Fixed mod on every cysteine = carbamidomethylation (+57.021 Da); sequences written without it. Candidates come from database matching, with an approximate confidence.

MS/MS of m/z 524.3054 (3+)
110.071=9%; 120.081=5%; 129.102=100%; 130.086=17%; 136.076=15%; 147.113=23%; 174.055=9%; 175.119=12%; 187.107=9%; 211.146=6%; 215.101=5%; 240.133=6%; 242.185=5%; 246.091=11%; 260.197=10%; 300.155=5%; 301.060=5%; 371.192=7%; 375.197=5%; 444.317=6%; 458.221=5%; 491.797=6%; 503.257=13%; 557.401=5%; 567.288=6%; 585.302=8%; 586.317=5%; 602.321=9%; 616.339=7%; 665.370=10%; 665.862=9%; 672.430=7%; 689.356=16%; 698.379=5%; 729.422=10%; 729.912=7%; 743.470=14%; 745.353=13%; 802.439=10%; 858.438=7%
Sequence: IKDVDEKADIALIK, secure, 99%
Theoretical neutral mass: 1569.8978 Da
Error: -2.2 ppm
Explained intensity: 53%
Cleavages seen: 8 of 13
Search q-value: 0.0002
Protein: Serine protease HTRA1 (HTRA1, Q92743)
Protein positions: 242-255
Observed mass: 1569.894 Da
Residues the ladder does not order: D3-K7, A11-L12
Fragment annotation:
y1 147.113
y2 260.197
y4 444.317
y5 557.401
y6 672.430
y7 743.470
y12 2+ 665.370
y13 2+ 729.422
b2 242.185
y1-H2O 129.102
y1-NH3 130.086
y9-H2O 2+ 491.797
int(ADI) 300.155
int(ADIA) 371.192
int(KDVD) 458.221

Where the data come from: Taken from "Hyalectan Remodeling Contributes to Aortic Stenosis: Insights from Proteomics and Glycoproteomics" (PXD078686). The sample was obtained from Homo sapiens. Human aortic valve leaflets from heart transplant donors (controls) and from patients with calcific aortic valve disease, the latter split into noncalcified and calcified regions, were profiled by extracellular matrix proteomics to study hyalectan remodelling. This dataset holds the guanidine hydrochloride (core matrisome) extracts. Sample details: material: aortic valve leaflet; extract: 4 M guanidine hydrochloride extract (core matrisome), deglycosylated. The protease used was trypsin. Fragmentation: HCD; instrument: Q Exactive HF.